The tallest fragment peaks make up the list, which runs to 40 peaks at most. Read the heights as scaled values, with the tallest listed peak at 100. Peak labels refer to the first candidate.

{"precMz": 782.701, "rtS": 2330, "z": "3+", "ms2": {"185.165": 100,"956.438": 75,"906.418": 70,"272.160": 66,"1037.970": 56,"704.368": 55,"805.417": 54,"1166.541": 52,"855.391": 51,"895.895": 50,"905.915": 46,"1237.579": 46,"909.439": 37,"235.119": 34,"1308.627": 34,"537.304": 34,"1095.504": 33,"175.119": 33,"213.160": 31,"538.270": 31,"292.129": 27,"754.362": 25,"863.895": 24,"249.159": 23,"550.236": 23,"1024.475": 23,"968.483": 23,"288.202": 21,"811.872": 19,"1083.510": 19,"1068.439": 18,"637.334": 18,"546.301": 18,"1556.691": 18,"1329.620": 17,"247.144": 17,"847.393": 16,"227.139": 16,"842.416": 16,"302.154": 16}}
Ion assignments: 956.438 y19^2+, 906.418 y18^2+ isotope, 272.160 b3, 1037.970 y20^2+, 1166.541 y11, 855.391 y17^2+, 905.915 y18^2+, 1237.579 y12, 909.439 y8, 1308.627 y13, 1095.504 y10, 754.362 y15^2+, 1024.475 y9, 811.872 y16^2+
Best match: SAIYTTSDAQAAAADASRDGFEK
Match confidence: near certain, 99%
Modified residues: none
Chemical formula: C98H152N28O39
Calculated mass: 2345.0771 Da
Bonds covered: 12 of 22
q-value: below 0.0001
From protein: Peptide methionine sulfoxide reductase MsrA (msrA, Q0RCK0)
Position in protein: 143-165
Organism: Frankia alni
Precursor neutral mass: 2345.081 Da
Order not fixed by the main ion series: S1-I3, A9-Q10, A16-K23

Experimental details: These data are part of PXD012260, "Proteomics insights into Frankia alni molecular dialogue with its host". The sample is from Frankia alni ACN14a. Proteomic profiling of the nitrogen-fixing actinobacterium Frankia alni ACN14a to define proteins involved in its molecular dialogue with its actinorhizal plant host. Conditions of this sample: strain: ACN14a. Digestion enzyme: trypsin. The data come from Q Exactive.